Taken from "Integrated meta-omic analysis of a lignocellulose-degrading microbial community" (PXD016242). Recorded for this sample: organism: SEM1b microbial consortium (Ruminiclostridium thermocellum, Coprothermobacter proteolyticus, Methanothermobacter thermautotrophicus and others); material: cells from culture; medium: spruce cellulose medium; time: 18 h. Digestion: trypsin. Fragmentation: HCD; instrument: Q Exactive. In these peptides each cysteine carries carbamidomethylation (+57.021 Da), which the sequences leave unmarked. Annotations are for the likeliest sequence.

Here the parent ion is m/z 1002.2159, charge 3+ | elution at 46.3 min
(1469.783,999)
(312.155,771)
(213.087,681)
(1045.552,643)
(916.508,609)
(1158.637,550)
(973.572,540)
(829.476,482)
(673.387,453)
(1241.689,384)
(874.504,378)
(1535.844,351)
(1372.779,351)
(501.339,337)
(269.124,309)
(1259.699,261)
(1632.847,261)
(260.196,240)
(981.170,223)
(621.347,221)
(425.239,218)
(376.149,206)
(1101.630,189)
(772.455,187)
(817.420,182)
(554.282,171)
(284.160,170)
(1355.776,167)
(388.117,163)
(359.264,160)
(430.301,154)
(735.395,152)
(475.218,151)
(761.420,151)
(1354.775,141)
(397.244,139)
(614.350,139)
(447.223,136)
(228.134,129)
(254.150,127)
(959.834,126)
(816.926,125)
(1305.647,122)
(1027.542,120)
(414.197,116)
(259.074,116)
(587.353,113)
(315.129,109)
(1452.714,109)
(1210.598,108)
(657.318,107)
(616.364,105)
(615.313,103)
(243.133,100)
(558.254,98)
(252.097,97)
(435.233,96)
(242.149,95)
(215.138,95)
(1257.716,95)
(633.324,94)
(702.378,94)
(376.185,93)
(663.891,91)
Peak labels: 260.196 y2 +IK, 359.264 y3 +V, 430.301 y4 +A, 501.339 y5 +A, 616.364 y6 +D, 673.387 y7 +G, 772.455 y8 +V, 829.476 y9 +G, 916.508 y10 +S, 1045.552 y11 +E, 1469.783 y15, 735.395 y15(2+), 1632.847 y16 +Y, 816.926 y16(2+), 614.350 b6, 761.420 b7 +F, 874.504 b8 +L, 973.572 b9 +V, 1101.630 b10 +Q, 1259.699 b12 +GT, 1372.779 b13 +I, 1535.844 b14 +Y, 1027.542 y11-H2O, 1241.689 b12-H2O, 621.347 b12-H2O(2+), 1354.775 b13-H2O, 213.087 internal PD, 215.138 internal TI, 228.134 internal VQ, 242.149 internal AAV, 243.133 internal IE, 312.155 internal PDV, 315.129 internal GDAA, 376.149 internal YPD, 376.185 internal DFL, 425.239 internal PDVI, 475.218 internal YPDV, 554.282 internal PDVIE, 817.420 y16(2+) M+1, 1355.776 b13-H2O M+1
Potential peptides:
* KIGTVDFLVQGTIYPDVIESGVGDAAVIK, very strong
Calculated monoisotopic mass: 3003.6169 Da
Precursor mass error: +3.0 ppm
Matched intensity: 76%
Bond coverage: 18 of 28
Order not shown by the fragments: K1-D6, G11-T12, P15-I18, I28-K29